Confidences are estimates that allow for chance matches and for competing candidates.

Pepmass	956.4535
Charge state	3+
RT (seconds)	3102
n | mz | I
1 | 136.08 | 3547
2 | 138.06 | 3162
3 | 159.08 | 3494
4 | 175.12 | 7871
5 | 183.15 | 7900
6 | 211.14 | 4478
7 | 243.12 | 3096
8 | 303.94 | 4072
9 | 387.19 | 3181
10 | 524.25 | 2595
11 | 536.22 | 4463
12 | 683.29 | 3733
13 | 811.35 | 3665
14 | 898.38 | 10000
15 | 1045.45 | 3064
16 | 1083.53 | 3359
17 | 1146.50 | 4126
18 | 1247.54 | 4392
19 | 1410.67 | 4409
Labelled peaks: 898.38 (y8), 183.15 (int(PL-CO)), 175.12 (y1), 211.14 (int(PL)), 536.22 (y5), 1410.67 (b14), 1247.54 (y11), 1146.50 (y10), 683.29 (y6), 811.35 (y7), 159.08 (b2), 1083.53 (b11), 387.19 (b4), 1045.45 (y9)
Best hit: SALDVAGPKEDPTEPLTTFSQFGSC(+57.02)GR, 90%
PTMs: carbamidomethylation on C25 | Elemental formula: C123H191N33O44S | Theoretical neutral mass: 2866.3443 Da | Error: -2.0 ppm | Share of listed intensity explained: 81% | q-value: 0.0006 | Protein: Factor VII-activating protease (HABP2, A0A5F5PJC3) | Location: 236-262 | Organism: Equus caballus | Stretches of unproven order: S1-A2, L3-D4, V5-D11, P12-E14, P15-L16, G23-G26

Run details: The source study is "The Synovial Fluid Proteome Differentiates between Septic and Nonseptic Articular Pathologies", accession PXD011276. organism=Equus caballus. Conditions of this sample: material: synovial fluid; health: osteochondrosis; extract: ProteoMiner low-abundance protein enrichment, on-bead tryptic digest. Protein cleavage by trypsin. Which instrument? Q Exactive.